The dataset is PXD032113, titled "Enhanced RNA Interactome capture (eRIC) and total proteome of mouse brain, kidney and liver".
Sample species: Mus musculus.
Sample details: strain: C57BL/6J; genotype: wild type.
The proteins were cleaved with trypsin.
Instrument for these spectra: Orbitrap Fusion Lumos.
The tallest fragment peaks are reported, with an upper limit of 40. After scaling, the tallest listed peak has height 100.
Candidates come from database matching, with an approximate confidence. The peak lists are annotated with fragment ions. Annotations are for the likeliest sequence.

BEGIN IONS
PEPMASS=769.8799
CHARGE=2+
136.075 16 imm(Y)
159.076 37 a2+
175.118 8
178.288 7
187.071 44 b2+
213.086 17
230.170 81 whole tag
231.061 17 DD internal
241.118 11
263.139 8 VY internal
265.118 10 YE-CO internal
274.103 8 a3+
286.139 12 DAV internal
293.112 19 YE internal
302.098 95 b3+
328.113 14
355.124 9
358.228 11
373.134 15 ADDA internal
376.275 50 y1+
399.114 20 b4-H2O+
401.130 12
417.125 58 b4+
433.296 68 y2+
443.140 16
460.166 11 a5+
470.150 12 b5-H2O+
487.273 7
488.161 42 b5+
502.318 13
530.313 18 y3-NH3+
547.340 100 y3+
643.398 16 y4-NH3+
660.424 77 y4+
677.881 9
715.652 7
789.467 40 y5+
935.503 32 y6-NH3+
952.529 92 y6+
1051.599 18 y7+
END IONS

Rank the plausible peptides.
1. DADDAVYELNGK[TMT6plex]	0.99

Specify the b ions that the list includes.
b2, b3, b4 and b5.

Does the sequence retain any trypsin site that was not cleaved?
Count: 0.

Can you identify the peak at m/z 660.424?
Assignment for m/z 660.424: y4+, i.e. the last 4 residues (LNGK), charge 1+.